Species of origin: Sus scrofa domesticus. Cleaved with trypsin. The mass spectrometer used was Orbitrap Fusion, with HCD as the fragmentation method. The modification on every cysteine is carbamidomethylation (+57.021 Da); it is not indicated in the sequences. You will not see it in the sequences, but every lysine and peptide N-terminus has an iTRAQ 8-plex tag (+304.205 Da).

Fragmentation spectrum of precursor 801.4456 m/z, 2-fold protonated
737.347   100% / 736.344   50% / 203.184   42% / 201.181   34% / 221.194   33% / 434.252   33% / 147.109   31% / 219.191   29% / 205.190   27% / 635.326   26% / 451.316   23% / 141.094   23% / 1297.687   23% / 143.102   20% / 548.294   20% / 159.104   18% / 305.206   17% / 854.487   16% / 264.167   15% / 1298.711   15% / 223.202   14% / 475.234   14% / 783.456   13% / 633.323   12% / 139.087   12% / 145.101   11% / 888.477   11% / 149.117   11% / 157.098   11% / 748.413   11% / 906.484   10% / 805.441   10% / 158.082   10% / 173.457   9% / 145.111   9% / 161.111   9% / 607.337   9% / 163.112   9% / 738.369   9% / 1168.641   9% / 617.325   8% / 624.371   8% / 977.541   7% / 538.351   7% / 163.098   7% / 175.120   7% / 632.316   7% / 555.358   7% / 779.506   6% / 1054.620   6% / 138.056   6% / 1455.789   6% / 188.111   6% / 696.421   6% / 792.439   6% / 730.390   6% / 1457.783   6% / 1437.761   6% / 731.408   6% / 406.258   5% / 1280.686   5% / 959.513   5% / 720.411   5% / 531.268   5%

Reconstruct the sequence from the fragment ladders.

The precursor is at m/z 801.4456, its charge is 2+, and its neutral mass is 1600.877 Da.

y series (read from the C-terminus; start 19.018, water plus a proton):
y1 451.316: +432.298 = K(+304.21)
y2 538.351: +87.035 = S
y4 696.421: +158.070 = a gap that fits A + S, or G + T (order open)
y6 854.487: +158.066 = a gap that fits A + S, or G + T (order open)
y8 1054.620: +200.133 = a gap that fits L/I + S, or T + V (order open)
Final y -> MH+: 547.26 = unidentified residues

Beginning at a proton (1.007), read the b ions from the N-terminus:
b1 434.252: +433.245 = E with the terminal +304.21
b2 548.294: +114.042 = N
b3 635.326: +87.032 = S
b4 748.413: +113.087 = L/I
b5 805.441: +57.028 = G
b6 906.484: +101.043 = T

What the steps support is ENSLGT(158.070 Da)SK; they leave the rest open. Read L as L or I.

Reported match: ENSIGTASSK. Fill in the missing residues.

158.070 Da is AS, whose residues add up to 158.069.
Its calculated mass is 1600.888 Da, and the precursor gives 1600.877.

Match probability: 0.99
Assignments:
406.258: a1
434.252: b1
451.316: y1
531.268: b2-NH3
538.351: y2
548.294: b2
607.337: a3
617.325: b3-H2O
635.326: b3
696.421: y4
730.390: b4-H2O
748.413: b4
792.439: parent-H2O(2+)
805.441: b5
854.487: y6
888.477: b6-H2O
906.484: b6
959.513: b7-H2O
1054.620: y8
1168.641: y9